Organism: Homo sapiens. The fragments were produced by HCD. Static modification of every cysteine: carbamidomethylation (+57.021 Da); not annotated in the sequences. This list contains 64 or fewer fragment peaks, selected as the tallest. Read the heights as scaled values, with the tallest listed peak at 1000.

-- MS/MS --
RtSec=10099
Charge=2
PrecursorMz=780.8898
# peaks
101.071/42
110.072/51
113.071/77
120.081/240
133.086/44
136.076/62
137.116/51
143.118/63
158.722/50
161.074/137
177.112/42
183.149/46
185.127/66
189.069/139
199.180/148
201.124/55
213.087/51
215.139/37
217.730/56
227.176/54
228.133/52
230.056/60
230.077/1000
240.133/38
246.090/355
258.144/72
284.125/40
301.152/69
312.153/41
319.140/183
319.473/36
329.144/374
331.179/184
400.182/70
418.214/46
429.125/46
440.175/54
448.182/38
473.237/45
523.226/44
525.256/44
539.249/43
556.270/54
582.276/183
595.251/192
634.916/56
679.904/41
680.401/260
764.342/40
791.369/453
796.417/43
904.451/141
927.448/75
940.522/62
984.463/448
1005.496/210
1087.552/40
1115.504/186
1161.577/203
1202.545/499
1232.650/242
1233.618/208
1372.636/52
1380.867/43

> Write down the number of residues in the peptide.
14 amino acid residues.

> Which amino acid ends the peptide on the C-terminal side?
The residue is tyrosine (Y).

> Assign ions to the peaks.
110.072 [imm H], 120.081 [imm F], 136.076 [imm Y], 201.124 [internal VT], 215.139 [internal TL], 228.133 [internal VAG], 230.077 [b2], 240.133 [internal GVT-H2O], 258.144 [internal GVT], 301.152 [a3], 319.140 [y2], 329.144 [b3], 400.182 [b4], 440.175 [b5-NH3], 448.182 [y3], 473.237 [internal PVFE], 539.249 [b6-NH3], 556.270 [b6], 595.251 [y4], 791.369 [y6], 904.451 [y7], 1005.496 [y8], 1161.577 [y10], 1232.650 [y11]

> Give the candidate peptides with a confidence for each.
DNVAGVTLPVFEHY, 99%

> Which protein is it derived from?
V-type proton ATPase subunit D (ATP6V1D, Q9Y5K8), residues 99 to 112.